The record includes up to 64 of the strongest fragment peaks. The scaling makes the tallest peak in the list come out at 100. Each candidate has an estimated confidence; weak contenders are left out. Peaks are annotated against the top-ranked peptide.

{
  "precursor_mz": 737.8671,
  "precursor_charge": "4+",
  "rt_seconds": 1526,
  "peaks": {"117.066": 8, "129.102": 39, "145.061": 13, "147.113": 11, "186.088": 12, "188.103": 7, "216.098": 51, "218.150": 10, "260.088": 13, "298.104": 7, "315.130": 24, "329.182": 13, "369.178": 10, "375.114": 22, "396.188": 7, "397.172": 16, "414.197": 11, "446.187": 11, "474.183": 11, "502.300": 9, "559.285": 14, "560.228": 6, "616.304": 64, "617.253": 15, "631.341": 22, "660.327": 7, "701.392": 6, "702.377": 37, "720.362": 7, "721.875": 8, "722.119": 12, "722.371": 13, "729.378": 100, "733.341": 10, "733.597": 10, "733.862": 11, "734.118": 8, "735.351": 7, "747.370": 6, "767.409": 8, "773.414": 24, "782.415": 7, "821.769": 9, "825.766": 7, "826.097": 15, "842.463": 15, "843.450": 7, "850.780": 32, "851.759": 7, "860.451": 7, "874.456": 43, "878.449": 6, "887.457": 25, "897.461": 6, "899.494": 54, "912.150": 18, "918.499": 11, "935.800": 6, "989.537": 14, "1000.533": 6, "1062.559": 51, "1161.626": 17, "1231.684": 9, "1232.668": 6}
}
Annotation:
147.113	y1
218.150	y2
502.300	y5
631.341	y6
702.377	y7
773.414	y8
887.457	y9
1000.533	y10
842.463	y16^2+
825.766	y23^3+
145.061	b2
260.088	b3
375.114	b4
474.183	b5
129.102	y1-18
117.066	a2
446.187	a5
315.130	int(QDA)
329.182	int(KEA)
414.197	int(EANV)
826.097	y23^3+ iso1
Matches:
* SGDDVMKAM(ox)QDALKNKEALNAAEANVAK - 60%
* SGDDVM(ox)KAMQDALKNKEALNAAEANVAK - 40%
The peaks do not settle the modification site.
From protein: Thioredoxin domain (Amuc_0147, B2ULU7) | Protein positions: 129-156 | Taxon: Akkermansia muciniphila

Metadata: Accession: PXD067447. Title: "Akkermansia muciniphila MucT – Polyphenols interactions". Derived from Akkermansia muciniphila ATCC BAA-835. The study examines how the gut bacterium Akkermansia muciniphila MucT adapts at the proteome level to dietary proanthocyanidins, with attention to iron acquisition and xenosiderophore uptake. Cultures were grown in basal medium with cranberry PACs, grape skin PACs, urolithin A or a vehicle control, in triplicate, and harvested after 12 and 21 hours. Sample conditions: strain: MucT (ATCC BAA-835); material: cells; medium: basal medium; treatment: vehicle control; time: 21 h. The digestion used trypsin. Note that the data were acquired on Orbitrap Exploris 480 with HCD fragmentation.